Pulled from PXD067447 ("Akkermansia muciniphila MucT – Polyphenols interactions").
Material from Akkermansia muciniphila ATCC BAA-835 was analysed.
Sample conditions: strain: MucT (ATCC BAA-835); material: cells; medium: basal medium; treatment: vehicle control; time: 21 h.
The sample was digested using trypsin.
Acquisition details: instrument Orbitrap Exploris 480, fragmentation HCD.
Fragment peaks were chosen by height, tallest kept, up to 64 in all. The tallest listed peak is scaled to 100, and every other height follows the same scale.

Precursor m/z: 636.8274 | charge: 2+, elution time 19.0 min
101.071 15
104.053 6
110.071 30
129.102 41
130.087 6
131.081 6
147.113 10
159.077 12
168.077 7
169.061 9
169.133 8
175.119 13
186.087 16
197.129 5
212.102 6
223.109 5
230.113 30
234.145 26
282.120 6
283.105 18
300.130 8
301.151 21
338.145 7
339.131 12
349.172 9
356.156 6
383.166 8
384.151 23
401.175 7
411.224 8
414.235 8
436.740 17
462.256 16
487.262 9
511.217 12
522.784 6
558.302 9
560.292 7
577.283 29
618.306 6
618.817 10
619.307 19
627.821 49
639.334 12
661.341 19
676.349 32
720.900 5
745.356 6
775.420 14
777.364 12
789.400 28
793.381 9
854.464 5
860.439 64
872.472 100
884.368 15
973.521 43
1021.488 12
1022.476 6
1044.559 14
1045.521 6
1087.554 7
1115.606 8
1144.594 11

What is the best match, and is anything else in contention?
QGNTPVVDLDSK
Posterior probability: 0.99

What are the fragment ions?
  147.113 y1 +K
  234.145 y2 +S
  349.172 y3 +D
  462.256 y4 +L
  577.283 y5 +D
  676.349 y6 +V
  775.420 y7 +V
  872.472 y8 +P
  436.740 y8 2+
  973.521 y9 +T
  487.262 y9 2+
  1087.554 y10 +N
  1144.594 y11 +G
  186.087 b2 +QG
  300.130 b3 +N
  401.175 b4 +T
  129.102 y1-H2O
  130.087 y1-NH3
  854.464 y8-H2O
  168.077 b2-H2O
  169.061 b2-NH3
  282.120 b3-H2O
  283.105 b3-NH3
  383.166 b4-H2O
  384.151 b4-NH3
  793.381 b8-H2O
  1021.488 b10-H2O
  1022.476 b10-NH3
  101.071 a1
  627.821 p-H2O 2+
  169.133 int. PV-CO
  197.129 int. PV
  411.224 int. PVVD
  639.334 int. PVVDLD